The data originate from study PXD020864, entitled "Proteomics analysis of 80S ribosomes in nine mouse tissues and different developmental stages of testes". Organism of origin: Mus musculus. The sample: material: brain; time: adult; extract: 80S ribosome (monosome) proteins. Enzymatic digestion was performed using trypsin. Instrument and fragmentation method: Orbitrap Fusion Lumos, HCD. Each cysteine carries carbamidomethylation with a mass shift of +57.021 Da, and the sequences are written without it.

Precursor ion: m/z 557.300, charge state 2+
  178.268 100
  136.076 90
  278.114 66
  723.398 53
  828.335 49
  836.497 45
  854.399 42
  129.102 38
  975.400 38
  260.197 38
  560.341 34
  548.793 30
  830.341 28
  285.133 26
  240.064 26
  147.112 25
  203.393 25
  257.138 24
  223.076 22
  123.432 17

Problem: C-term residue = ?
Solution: K, that is, lysine.

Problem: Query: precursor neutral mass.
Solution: Multiplying (m/z − 1.00728) by 2 gives a neutral mass of 1112.585 Da.

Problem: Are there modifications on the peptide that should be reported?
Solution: No.

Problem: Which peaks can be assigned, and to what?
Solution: 129.102 -> y1-H2O, 136.076 -> imm. Y, 147.112 -> y1, 260.197 -> y2, 278.114 -> b2, 548.793 -> parent-NH3(2+), 560.341 -> y5, 723.398 -> y6, 836.497 -> y7, 854.399 -> b7

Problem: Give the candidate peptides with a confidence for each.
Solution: YNLYGKDLK, confident